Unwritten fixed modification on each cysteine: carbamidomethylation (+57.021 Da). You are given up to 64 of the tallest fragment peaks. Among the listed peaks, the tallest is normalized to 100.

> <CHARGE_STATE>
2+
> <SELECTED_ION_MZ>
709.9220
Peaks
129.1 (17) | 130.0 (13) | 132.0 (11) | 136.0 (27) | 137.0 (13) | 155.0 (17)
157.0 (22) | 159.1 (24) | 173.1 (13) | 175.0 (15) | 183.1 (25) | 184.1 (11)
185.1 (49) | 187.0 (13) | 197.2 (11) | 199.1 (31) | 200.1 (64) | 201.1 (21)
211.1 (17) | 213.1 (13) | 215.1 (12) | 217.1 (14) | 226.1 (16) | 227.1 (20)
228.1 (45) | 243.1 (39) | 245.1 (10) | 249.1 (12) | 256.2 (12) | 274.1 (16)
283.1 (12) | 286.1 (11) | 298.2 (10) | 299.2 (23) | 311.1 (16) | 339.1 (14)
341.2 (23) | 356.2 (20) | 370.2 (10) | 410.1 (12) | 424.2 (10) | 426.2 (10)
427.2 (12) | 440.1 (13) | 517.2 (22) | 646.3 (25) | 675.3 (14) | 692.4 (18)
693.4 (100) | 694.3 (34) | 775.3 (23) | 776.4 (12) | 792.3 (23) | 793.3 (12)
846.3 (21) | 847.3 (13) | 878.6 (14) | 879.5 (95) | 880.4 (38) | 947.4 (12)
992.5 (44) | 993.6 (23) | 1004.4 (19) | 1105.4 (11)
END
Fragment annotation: 298.2 = y_2 +LR(+10.01), 426.2 = y_3 +Q, 693.4 = y_6 +PLG, 792.3 = y_7 +V, 879.5 = y_8 +S, 992.5 = y_9 +L, 299.2 = b_3 +ALN, 427.2 = b_4 +Q, 410.1 = b_4-NH3, 157.0 = a_2, 185.1 = y_1 or b_2, 694.3 = y_6 M+1, 793.3 = y_7 M+1, 880.4 = y_8 M+1
Suggested sequence: ALNQLSVPLGQLR(+10.01) (0.99)
Formula: C56[13C]6H109N15[15N]4O18 | Theoretical neutral mass: 1417.8281 Da | Precursor mass error: +1.0 ppm | Intensity explained: 35% | Measured neutral mass: 1417.829 Da | Order not shown by the fragments: A1-N3, P8-G10, L12-R13

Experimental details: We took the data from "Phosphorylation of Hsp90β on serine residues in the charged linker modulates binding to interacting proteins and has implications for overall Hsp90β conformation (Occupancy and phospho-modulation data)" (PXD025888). Source organism: Homo sapiens. The measurements were made on Orbitrap Fusion. Fragments were measured at unit resolution, so match them within 0.5 m/z.